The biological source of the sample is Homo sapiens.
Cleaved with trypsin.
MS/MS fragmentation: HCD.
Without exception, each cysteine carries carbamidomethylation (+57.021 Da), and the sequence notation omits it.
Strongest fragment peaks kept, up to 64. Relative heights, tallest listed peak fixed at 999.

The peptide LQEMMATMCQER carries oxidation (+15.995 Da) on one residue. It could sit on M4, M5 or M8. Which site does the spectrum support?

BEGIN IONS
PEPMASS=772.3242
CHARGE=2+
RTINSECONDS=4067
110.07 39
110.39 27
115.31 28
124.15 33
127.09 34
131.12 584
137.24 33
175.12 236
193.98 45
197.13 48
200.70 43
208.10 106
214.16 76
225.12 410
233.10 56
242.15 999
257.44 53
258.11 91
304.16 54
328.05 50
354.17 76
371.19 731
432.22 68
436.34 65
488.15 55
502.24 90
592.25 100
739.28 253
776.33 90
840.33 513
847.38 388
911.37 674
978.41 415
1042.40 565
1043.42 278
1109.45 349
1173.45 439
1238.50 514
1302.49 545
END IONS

Supporting ion data: y_5 at 739.28, y_6 at 840.33 and y_7 at 911.37. Fit: M8, not M5. A modification at M8 accounts for y_6 at 840.33, y_7 at 911.37 and y_8 at 1042.40, whereas one at M4 does not. The modified site is M8, giving LQEMMATM(+15.99)CQER.

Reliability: 99%
Marked peaks: 175.12 = y_1, 214.16 = a_2, 225.12 = b_2-NH3, 242.15 = b_2, 258.11 = QE internal, 304.16 = y_2, 354.17 = b_3-NH3, 371.19 = b_3, 432.22 = y_3, 502.24 = b_4, 592.25 = y_4, 739.28 = y_5, 776.33 = y_6-CH4SO, 840.33 = y_6, 911.37 = y_7, 978.41 = y_8-CH4SO, 1042.40 = y_8, 1109.45 = y_9-CH4SO, 1173.45 = y_9, 1238.50 = y_10-CH4SO, 1302.49 = y_10